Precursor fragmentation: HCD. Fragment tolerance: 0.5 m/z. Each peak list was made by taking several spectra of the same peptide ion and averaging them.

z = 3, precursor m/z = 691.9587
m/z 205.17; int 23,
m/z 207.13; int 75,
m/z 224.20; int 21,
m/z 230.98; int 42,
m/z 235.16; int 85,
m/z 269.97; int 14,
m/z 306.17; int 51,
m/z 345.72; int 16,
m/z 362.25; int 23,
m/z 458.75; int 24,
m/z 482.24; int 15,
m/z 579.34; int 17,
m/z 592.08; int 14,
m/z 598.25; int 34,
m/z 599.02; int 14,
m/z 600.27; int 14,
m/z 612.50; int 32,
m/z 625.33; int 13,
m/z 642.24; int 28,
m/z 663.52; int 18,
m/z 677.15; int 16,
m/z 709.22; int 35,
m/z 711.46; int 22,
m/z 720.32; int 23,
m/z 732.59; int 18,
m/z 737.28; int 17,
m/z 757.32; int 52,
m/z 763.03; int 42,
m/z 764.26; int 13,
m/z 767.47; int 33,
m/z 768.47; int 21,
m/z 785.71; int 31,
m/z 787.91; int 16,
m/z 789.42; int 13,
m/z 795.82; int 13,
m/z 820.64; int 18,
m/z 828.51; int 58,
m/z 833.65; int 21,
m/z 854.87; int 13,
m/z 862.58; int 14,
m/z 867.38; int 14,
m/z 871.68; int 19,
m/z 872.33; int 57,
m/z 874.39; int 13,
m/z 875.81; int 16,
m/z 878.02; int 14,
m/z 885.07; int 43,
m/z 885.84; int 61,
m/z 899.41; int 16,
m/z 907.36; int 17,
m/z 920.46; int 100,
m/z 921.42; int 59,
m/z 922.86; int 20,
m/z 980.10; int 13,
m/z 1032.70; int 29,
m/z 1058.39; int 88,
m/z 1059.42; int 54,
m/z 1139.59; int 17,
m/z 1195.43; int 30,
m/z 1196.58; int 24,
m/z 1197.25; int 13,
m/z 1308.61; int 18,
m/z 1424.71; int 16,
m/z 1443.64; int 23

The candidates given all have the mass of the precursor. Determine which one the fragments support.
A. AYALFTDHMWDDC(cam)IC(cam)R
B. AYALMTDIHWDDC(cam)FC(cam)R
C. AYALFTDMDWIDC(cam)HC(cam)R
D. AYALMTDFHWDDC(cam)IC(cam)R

B fits best. Ion matches (b and y): 7 for A, 14 for B, 5 for C and 9 for D.

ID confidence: secure
Fragment assignments: 207.13 a2; 235.16 b2; 306.17 b3; 482.24 y3; 598.25 y8++; 625.33 y4-NH3; 642.24 y4; 757.32 y5; 763.03 y11++; 787.91 b13-H2O++; 828.51 y12++; 872.33 y6; 885.07 y13++; 920.46 y14++; 1058.39 y7; 1059.42 y7 isotope; 1195.43 y8; 1196.58 y8 isotope; 1308.61 y9